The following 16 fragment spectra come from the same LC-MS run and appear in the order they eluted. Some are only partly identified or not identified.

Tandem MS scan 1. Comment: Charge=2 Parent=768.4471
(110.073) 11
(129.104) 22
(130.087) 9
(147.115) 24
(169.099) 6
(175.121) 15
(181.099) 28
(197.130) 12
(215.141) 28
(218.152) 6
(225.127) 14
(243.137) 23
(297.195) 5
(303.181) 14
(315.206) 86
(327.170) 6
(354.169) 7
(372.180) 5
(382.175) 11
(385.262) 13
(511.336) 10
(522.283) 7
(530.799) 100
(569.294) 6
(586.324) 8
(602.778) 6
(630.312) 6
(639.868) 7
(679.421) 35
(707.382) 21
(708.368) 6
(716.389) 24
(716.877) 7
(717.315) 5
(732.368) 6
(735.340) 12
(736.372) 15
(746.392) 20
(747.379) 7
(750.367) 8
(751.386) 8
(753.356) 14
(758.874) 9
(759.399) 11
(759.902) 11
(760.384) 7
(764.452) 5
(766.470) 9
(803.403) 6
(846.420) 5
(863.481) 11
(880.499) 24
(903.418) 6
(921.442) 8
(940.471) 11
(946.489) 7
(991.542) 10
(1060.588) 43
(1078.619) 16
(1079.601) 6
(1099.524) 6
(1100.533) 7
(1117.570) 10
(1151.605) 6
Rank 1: TGVSISQVNHKPLR
Estimated confidence: 0.60
Assignments:
110.073: Imm-H
175.121: y1
327.170: b4-18
385.262: y3
530.799: y9-18(2+)
639.868: y11(2+)
764.452: y6
1060.588: y9-18
1078.619: y9
1151.605: b11

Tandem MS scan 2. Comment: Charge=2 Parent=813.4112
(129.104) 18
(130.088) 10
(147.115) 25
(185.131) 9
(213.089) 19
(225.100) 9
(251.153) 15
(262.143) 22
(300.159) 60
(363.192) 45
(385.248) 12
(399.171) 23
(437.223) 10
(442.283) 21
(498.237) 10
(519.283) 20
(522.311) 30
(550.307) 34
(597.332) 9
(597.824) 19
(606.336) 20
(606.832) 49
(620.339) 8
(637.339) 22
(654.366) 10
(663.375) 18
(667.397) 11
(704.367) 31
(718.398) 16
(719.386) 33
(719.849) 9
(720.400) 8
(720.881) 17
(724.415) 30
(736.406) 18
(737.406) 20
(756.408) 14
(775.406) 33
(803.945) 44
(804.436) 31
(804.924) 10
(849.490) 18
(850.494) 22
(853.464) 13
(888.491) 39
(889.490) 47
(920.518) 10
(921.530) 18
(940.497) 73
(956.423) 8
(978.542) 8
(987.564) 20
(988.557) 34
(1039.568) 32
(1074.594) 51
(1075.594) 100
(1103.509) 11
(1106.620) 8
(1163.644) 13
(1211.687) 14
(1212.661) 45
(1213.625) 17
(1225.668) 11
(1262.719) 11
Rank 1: STPDWVSEGPQPGLR
Estimated confidence: 0.90
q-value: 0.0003 | Taxon: Homo sapiens | Termini: one end was not made by the enzyme
Assignments:
442.283: y4
667.397: y6
724.415: y7
853.464: y8
940.497: y9
1039.568: y10

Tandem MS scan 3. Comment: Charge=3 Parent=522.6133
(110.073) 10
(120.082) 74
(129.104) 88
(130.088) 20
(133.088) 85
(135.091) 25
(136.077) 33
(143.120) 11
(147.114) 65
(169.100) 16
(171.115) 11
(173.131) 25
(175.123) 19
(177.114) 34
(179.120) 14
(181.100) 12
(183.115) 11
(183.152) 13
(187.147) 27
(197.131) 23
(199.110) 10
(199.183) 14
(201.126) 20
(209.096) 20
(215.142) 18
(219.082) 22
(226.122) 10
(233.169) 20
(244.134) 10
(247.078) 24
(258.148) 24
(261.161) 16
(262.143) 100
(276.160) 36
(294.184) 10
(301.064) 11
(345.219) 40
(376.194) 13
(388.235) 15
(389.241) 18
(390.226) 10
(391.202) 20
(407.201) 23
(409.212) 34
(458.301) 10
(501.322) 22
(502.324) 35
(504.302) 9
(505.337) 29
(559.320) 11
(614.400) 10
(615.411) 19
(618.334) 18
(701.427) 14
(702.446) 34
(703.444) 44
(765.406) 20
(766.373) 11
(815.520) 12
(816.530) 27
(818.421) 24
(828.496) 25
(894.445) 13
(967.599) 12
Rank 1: VKPAFEEFC(cam)LPTK
Estimated confidence: 0.99
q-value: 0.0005 | Termini: one end was not made by the enzyme
Assignments:
120.082: Imm-F
129.104: y1-18
130.088: y1-17
147.114: y1
345.219: y3
458.301: y4
618.334: y5
765.406: y6
894.445: y7

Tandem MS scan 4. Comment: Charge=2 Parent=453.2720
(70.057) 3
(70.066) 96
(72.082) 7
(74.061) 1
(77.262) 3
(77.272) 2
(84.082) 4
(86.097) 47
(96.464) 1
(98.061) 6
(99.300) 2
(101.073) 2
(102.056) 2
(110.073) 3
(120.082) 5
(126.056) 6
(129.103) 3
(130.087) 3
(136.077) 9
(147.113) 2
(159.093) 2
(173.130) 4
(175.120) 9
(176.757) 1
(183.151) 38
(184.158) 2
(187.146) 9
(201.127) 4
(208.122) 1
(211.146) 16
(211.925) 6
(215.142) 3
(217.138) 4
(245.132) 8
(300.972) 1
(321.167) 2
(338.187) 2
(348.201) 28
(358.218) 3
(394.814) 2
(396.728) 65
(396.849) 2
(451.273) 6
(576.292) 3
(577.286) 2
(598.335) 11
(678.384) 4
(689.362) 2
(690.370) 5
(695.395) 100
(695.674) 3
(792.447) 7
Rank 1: LPPFIYR
Estimated confidence: 0.99
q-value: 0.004 | Taxon: Homo sapiens | Termini: one end was not made by the enzyme
Assignments:
70.066: Imm-P
86.097: Imm-L/I
120.082: Imm-F
136.077: Imm-Y
175.120: y1
183.151: a2
211.146: b2
245.132: int(PF)
338.187: y2
348.201: y5(2+)
358.218: int(PFI)
396.728: y6(2+)
451.273: y3
598.335: y4
695.395: y5
792.447: y6

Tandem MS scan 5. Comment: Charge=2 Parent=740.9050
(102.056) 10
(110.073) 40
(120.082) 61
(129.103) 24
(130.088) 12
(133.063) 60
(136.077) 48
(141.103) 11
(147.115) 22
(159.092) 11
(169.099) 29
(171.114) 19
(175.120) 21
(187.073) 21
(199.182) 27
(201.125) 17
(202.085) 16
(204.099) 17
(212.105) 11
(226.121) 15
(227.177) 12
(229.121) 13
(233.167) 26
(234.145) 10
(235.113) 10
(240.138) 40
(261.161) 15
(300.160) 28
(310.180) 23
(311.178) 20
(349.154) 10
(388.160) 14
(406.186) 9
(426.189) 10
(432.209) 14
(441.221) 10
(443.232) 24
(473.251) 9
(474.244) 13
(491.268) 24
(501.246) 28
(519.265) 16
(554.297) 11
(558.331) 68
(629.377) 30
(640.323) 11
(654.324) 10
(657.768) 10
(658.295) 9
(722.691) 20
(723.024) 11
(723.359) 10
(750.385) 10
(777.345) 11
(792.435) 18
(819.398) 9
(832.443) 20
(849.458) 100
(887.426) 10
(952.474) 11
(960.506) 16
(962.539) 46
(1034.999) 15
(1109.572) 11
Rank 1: LGSGGFIGYAPNLSK
Estimated confidence: 0.99
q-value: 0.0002 | Taxon: Homo sapiens | Termini: one end was not made by the enzyme
Assignments:
120.082: Imm-F
129.103: y1-18
130.088: y1-17
136.077: Imm-Y
147.115: y1
171.114: b2
202.085: int(GSG)
234.145: y2
240.138: b3-18
349.154: int(SGGF)
491.268: a6
501.246: b6-18
519.265: b6
558.331: y5
629.377: y6
792.435: y7
832.443: y8-17
849.458: y8
962.539: y9

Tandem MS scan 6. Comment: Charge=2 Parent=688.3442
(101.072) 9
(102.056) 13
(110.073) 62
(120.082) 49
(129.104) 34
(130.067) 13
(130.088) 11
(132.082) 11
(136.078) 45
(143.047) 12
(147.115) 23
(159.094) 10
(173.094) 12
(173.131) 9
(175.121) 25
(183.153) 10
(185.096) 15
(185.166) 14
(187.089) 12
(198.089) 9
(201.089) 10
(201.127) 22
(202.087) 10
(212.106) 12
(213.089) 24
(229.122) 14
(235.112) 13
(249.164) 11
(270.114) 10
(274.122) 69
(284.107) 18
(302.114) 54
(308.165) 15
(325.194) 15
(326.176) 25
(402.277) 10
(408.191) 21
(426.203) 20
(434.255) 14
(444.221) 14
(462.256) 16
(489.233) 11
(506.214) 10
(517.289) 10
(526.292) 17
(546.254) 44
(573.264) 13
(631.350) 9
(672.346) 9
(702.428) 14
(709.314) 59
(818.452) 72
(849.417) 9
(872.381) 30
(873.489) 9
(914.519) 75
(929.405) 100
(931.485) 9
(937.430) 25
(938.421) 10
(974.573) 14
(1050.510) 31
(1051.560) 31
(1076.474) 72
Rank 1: DPILC(cam)DC(cam)ILEK
Estimated confidence: 0.65
Assignments:
102.056: Imm-E
129.104: y1-18
130.088: y1-17
147.115: y1
185.096: a2
213.089: b2
308.165: b3-18
326.176: b3
937.430: y7
1050.510: y8

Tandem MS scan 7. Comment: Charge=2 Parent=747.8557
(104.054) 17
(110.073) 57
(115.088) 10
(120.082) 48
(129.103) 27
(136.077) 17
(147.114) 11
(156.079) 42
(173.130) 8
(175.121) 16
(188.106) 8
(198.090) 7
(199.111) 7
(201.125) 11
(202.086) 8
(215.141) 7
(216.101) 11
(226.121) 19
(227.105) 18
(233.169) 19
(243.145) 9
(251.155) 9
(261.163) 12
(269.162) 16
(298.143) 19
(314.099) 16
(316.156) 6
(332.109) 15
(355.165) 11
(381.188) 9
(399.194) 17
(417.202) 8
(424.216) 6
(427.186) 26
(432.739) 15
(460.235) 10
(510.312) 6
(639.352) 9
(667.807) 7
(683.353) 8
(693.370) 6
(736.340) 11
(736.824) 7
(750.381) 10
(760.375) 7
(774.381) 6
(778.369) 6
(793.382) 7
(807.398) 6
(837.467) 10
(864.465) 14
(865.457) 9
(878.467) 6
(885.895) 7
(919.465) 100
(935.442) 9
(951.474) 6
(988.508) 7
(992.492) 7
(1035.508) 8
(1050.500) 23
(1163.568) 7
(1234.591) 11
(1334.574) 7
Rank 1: EDSLMPEEEFLR
Estimated confidence: 0.75
Assignments:
104.054: Imm-M
120.082: Imm-F
175.121: y1
314.099: b3-18
332.109: b3
427.186: b4-18
460.235: y7(2+)
693.370: y5
919.465: y7
1050.500: y8
1163.568: y9

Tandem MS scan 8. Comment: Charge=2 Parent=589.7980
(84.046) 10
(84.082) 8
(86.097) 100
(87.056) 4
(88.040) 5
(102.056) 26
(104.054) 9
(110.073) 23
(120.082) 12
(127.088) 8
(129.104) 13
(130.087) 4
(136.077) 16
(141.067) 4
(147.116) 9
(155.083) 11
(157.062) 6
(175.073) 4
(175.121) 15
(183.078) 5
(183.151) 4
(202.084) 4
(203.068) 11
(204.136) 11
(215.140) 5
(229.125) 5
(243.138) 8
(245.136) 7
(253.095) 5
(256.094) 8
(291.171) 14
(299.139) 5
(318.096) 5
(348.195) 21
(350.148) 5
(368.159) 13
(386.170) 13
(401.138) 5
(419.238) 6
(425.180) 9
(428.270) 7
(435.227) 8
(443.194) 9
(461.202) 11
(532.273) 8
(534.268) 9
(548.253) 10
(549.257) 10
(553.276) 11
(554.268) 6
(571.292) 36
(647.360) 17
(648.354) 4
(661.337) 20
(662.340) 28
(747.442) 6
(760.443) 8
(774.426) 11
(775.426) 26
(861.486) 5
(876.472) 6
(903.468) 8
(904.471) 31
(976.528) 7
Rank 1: SDDTLLDIMR
Estimated confidence: 0.95
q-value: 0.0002 | Taxon: Homo sapiens | Termini: one end was not made by the enzyme
Assignments:
86.097: Imm-L/I
88.040: Imm-D
104.054: Imm-M
175.073: a2
175.121: y1
203.068: b2
318.096: b3
401.138: b4-18
419.238: y3
534.268: y4
647.360: y5
760.443: y6
861.486: y7
976.528: y8

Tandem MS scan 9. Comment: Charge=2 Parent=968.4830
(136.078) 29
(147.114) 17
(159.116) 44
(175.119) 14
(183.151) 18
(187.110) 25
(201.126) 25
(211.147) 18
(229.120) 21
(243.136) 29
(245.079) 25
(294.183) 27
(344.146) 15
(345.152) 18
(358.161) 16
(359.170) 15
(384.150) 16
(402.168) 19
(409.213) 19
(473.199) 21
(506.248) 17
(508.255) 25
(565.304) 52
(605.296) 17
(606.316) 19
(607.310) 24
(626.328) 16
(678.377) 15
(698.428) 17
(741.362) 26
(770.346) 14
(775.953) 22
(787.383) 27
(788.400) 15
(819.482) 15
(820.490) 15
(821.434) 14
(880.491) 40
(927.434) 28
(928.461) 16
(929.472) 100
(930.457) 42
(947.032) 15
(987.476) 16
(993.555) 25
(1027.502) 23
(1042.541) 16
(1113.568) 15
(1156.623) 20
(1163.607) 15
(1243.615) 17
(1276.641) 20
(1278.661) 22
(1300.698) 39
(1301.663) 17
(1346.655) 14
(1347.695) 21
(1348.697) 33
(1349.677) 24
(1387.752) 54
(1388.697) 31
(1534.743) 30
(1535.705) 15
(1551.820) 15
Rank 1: ADNTFSGSYITTIGVDFK
Estimated confidence: 0.99
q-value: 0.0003 | Taxon: Homo sapiens | Termini: one end was not made by the enzyme
Assignments:
136.078: Imm-Y
147.114: y1
294.183: y2
384.150: b4-18
402.168: b4
409.213: y3
565.304: y5
678.377: y6
880.491: y8
993.555: y9
1156.623: y10
1300.698: y12

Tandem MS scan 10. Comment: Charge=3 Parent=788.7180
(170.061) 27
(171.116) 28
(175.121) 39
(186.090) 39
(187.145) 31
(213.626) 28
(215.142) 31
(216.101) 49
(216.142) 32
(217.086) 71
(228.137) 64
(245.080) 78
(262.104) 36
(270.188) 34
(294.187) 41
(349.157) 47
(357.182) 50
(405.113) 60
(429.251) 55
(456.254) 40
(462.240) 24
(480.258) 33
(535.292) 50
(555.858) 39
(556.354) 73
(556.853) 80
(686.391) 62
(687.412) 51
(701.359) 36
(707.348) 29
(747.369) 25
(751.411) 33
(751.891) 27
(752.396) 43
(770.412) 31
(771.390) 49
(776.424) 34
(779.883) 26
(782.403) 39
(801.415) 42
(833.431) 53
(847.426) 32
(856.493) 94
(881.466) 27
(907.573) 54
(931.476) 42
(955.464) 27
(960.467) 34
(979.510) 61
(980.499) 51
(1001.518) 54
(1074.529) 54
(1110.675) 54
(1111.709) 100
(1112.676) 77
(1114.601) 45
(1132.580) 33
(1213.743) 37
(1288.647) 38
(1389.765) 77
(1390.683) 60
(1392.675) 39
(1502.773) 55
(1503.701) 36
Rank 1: DEC(cam)PTSAVITTINHDEVWFK isolated at M+2
Estimated confidence: 0.90
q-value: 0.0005 | Taxon: Homo sapiens
Assignments:
217.086: a2
245.080: b2
294.187: y2
405.113: b3
480.258: y3
751.891: y12(2+)
752.396: y12(2+) isotope
801.415: y13(2+)
960.467: y7
979.510: y17(2+)
1074.529: y8
1288.647: y10
1502.773: y12

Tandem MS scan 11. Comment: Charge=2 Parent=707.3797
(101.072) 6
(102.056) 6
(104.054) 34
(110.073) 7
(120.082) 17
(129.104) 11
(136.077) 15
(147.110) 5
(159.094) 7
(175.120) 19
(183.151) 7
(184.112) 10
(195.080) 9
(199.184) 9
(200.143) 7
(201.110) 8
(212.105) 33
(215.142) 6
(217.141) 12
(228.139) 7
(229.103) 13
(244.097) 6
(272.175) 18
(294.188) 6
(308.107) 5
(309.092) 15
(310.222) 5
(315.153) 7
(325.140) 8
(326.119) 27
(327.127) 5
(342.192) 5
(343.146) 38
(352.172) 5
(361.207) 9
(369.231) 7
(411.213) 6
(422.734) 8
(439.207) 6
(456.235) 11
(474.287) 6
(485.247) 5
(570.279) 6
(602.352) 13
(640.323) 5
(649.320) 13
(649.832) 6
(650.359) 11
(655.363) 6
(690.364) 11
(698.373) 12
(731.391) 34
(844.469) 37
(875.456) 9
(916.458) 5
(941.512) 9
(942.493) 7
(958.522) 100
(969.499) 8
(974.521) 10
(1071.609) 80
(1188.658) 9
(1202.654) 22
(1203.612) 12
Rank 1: NPMINIEQLWR
Estimated confidence: 0.99
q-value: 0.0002 | Taxon: Homo sapiens | Termini: one end was not made by the enzyme
Assignments:
101.072: Imm-Q
102.056: Imm-E
104.054: Imm-M
159.094: Imm-W
175.120: y1
184.112: a2
195.080: b2-17
200.143: int(IN-28)
212.105: b2
228.139: int(IN)
229.103: int(PM)
315.153: a3
325.140: b3-18
326.119: b3-17
343.146: b3
361.207: y2
422.734: y6(2+)
439.207: b4-17
456.235: b4
474.287: y3
570.279: b5
602.352: y4
650.359: y10(2+)
698.373: parent-18(2+)
731.391: y5
844.469: y6
941.512: y7-17
958.522: y7
1071.609: y8
1202.654: y9

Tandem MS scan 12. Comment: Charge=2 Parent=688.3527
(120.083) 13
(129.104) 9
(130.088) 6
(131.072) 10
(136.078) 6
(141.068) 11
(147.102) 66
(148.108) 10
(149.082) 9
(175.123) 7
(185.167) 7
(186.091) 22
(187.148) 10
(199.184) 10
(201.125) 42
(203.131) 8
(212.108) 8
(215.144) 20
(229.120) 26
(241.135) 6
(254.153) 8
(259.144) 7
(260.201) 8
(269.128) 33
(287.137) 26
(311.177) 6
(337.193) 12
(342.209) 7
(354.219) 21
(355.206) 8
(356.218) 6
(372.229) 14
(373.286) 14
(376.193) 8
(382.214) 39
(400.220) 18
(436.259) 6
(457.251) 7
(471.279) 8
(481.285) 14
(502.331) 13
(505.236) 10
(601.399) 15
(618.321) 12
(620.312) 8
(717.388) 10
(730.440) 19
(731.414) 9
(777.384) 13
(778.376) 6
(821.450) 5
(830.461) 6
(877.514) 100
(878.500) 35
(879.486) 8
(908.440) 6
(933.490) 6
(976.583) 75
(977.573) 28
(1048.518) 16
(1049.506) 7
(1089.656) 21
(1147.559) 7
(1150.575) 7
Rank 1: DIVDEAIYYFK
Estimated confidence: 0.80
Assignments:
120.083: Imm-F
129.104: y1-18
130.088: y1-17
136.078: Imm-Y
201.125: a2
229.120: b2
457.251: y3
620.312: y4
933.490: y7
1048.518: y8
1147.559: y9

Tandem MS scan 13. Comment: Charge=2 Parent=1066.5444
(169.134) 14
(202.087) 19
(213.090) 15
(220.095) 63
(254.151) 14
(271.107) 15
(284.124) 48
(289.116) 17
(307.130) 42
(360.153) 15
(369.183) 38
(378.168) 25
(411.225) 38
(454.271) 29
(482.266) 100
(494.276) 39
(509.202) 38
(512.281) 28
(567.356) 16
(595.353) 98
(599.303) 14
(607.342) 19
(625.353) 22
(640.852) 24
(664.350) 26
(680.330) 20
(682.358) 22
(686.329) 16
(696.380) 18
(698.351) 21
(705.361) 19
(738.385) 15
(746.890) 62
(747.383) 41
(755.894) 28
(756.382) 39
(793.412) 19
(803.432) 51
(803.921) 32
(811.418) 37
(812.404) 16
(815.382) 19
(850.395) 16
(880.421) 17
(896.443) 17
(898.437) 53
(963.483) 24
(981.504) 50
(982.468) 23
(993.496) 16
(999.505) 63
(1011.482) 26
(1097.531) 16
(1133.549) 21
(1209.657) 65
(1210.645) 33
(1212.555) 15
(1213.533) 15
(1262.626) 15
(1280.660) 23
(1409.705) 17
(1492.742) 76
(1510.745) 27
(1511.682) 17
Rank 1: IDGPVISESTPIAETIMASSN
Estimated confidence: 0.99
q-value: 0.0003 | Taxon: Homo sapiens | Termini: one end was not made by the enzyme
Assignments:
220.095: y2
254.151: int(GPV)
289.116: y3-18
307.130: y3
360.153: y4-18
378.168: y4
411.225: int(PIAE)
482.266: b5
509.202: y5
567.356: a6
595.353: b6
625.353: int(PIAETI)
793.412: b8-18
811.418: b8
898.437: b9
981.504: b10-18
999.505: b10
1133.549: y11
1209.657: b12
1280.660: b13
1409.705: b14
1492.742: b15-18
1510.745: b15

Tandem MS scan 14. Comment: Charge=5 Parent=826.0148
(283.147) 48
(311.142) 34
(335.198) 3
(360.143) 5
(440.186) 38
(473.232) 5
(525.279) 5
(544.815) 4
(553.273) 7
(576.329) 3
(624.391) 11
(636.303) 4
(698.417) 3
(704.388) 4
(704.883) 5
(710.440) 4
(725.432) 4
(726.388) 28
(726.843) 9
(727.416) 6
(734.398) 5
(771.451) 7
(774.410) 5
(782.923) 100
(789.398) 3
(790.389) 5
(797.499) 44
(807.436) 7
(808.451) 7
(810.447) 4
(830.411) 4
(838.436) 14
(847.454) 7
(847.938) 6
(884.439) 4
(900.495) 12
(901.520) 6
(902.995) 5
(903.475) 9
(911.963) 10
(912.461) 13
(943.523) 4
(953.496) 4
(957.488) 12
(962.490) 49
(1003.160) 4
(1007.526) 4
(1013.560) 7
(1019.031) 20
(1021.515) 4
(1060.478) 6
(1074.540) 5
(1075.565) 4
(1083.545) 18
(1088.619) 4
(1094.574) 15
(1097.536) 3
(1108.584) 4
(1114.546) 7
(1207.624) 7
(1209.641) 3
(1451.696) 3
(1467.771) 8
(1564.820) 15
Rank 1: VEESFNLQATHDLLYHWQDLEQYDHLEFPGVVPR isolated at M+1
Estimated confidence: 0.60
Assignments:
624.391: y6
771.451: y7
790.389: b14-18(2+)
900.495: y8
957.488: y16(2+)
1013.560: y9
1021.515: y17(2+)
1097.536: b18-18(2+)
1114.546: y18(2+)

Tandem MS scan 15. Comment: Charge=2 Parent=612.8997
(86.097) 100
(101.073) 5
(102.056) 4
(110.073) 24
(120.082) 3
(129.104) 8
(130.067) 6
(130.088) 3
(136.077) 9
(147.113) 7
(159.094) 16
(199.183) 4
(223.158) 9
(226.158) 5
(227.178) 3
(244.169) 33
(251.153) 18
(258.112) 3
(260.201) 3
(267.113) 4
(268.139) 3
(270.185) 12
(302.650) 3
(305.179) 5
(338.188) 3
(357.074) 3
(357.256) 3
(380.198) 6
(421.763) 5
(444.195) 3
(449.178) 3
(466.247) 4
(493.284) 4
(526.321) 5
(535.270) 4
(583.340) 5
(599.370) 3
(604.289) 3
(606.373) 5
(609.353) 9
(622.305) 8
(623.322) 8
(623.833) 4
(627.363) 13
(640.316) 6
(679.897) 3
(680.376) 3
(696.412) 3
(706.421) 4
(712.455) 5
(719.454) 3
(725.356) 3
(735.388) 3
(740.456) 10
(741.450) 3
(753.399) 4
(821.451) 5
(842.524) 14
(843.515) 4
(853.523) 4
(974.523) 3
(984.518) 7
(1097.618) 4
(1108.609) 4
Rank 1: GVILPAVMLALK
Estimated confidence: 0.35
Assignments:
86.097: Imm-L/I
129.104: a2
130.088: y1-17
147.113: y1
260.201: y2
270.185: b3
421.763: y8(2+)
842.524: y8

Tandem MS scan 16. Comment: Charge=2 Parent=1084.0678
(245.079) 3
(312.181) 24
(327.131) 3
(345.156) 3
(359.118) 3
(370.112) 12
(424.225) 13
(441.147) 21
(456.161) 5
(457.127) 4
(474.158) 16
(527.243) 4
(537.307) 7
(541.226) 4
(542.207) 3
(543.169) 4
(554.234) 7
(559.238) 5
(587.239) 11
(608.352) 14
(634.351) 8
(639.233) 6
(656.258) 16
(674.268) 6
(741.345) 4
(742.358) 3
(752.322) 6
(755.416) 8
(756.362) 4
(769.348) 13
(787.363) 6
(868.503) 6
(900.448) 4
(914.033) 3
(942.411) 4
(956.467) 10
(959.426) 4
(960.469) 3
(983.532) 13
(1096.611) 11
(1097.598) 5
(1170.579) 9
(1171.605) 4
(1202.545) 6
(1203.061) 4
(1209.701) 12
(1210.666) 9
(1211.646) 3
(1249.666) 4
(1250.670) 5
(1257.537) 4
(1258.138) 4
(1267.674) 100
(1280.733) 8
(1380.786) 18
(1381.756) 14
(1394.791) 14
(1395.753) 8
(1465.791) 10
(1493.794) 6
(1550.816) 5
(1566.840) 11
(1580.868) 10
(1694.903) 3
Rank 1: N(deam)NEDISIIPPLFTVSVDHR
Estimated confidence: 0.65
Could also be: NN(deam)EDISIIPPLFTVSVDHR (0.20)
Taxon: Homo sapiens
Assignments (top candidate):
312.181: y2
359.118: b3
457.127: b4-17
474.158: b4
537.307: y9(2+)
559.238: a5
587.239: b5
634.351: y11(2+)
656.258: b6-18
674.268: b6
769.348: b7-18
787.363: b7
900.448: b8
1249.666: y11-18
1250.670: y11-17
1267.674: y11
1380.786: y12
1580.868: y14

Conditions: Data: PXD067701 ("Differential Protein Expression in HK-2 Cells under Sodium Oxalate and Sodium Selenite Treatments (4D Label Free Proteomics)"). Organism(s): Homo sapiens. The digest was prepared with trypsin. The peptide ions were fragmented by HCD; the mass spectrometer was Q Exactive.